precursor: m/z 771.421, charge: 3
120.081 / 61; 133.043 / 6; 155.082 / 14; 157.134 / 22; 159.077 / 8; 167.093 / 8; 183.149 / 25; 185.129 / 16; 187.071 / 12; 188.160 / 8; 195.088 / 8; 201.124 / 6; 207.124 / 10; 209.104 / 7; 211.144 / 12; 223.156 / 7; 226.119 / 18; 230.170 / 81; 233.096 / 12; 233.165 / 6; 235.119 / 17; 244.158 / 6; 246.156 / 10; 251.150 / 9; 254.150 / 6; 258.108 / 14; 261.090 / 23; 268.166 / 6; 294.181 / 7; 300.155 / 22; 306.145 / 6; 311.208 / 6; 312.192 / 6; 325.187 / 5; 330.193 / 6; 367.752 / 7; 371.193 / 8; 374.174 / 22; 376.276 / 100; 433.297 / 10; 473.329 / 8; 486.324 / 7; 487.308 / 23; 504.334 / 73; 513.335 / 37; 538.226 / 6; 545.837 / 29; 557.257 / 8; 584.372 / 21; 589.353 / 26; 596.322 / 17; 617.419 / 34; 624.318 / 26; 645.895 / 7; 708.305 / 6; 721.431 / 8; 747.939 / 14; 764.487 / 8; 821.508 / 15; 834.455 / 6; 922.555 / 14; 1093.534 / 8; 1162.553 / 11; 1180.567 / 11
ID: MELLHPLGSDSPITGFLQK[TMT6plex] [secure]
Theoretical neutral mass: 2311.2449 Da | Matched intensity: 64% | Bonds covered: 12 of 18 | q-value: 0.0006 | Species: Mus musculus | Precursor neutral mass: 2311.241 Da | Order not shown by the fragments: M1-E2, L4-H5, P6-L7, G8-D10, P12-I13
Peak labels:
120.081 / 61 (immonium F); 133.043 / 6 (?); 155.082 / 14 (?); 157.134 / 22 (?); 159.077 / 8 (int(TG)); 167.093 / 8 (?); 183.149 / 25 (int(PL-CO)); 185.129 / 16 (?); 187.071 / 12 (?); 188.160 / 8 (?); 195.088 / 8 (?); 201.124 / 6 (?); 207.124 / 10 (int(HP-CO)); 209.104 / 7 (?); 211.144 / 12 (int(PL)); 223.156 / 7 (int(LH-CO)); 226.119 / 18 (?); 230.170 / 81 (whole tag); 233.096 / 12 (a2); 233.165 / 6 (?); 235.119 / 17 (int(HP)); 244.158 / 6 (y2-NH3^2); 246.156 / 10 (?); 251.150 / 9 (int(LH)); 254.150 / 6 (?); 258.108 / 14 (?); 261.090 / 23 (b2); 268.166 / 6 (int(PLG)); 294.181 / 7 (int(PIT-H2O)); 300.155 / 22 (?); 306.145 / 6 (int(TGF)); 311.208 / 6 (?); 312.192 / 6 (int(PIT)); 325.187 / 5 (?); 330.193 / 6 (?); 367.752 / 7 (?); 371.193 / 8 (?); 374.174 / 22 (b3); 376.276 / 100 (y1); 433.297 / 10 (?); 473.329 / 8 (?); 486.324 / 7 (y2-H2O); 487.308 / 23 (y2-NH3); 504.334 / 73 (y2); 513.335 / 37 (?); 538.226 / 6 (?); 545.837 / 29 (?); 557.257 / 8 (int(PLGSDS)); 584.372 / 21 (?); 589.353 / 26 (?); 596.322 / 17 (a5); 617.419 / 34 (y3); 624.318 / 26 (b5); 645.895 / 7 (?); 708.305 / 6 (?); 721.431 / 8 (?); 747.939 / 14 (?); 764.487 / 8 (y4); 821.508 / 15 (y5); 834.455 / 6 (b7); 922.555 / 14 (y6); 1093.534 / 8 (b10); 1162.553 / 11 (b11-H2O); 1180.567 / 11 (b11)

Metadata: Sample species: Mus musculus. Conditions of this sample: material: liver. Enzyme used for proteolysis: trypsin. The mass spectrometer used for acquisition was Q Exactive HF.